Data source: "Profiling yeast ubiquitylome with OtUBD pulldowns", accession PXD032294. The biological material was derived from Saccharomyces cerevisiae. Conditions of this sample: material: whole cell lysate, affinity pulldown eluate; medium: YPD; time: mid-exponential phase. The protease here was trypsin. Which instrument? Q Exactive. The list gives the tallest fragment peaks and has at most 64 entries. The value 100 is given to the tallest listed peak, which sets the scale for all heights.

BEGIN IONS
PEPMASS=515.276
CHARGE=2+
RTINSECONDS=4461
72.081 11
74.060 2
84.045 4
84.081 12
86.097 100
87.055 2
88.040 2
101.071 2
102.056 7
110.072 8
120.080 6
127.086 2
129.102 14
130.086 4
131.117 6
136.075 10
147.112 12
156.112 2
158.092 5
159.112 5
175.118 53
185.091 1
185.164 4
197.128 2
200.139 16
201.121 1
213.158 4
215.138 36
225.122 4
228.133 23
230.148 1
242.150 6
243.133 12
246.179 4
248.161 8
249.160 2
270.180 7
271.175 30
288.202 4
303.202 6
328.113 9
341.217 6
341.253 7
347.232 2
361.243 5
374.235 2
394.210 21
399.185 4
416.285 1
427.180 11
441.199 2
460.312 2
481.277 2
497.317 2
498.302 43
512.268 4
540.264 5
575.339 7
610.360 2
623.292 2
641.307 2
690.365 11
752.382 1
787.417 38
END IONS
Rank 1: LEPDDVLTK - almost certain
Monoisotopic mass: 1028.5390 Da | Matched intensity: 55% | Bond coverage: 7 of 8 | Taxon: Saccharomyces cerevisiae | Observed mass: 1028.537 Da
Matched peaks:
72.081 imm(V)
74.060 imm(T)
84.045 imm(E-H2O)
84.081 imm(K-NH3)
86.097 imm(L/I)
88.040 imm(D)
102.056 imm(E)
129.102 y(1)-H2O
130.086 y(1)-NH3
147.112 y(1)
185.164 int(VL-CO)
213.158 int(VL)
215.138 a(2)
225.122 b(2)-H2O
230.148 y(2)-H2O
243.133 b(2)
248.161 y(2)
328.113 int(PDD)
361.243 y(3)
394.210 y(7)^2
427.180 int(PDDV)
460.312 y(4)
540.264 int(PDDVL)
575.339 y(5)
690.365 y(6)
787.417 y(7)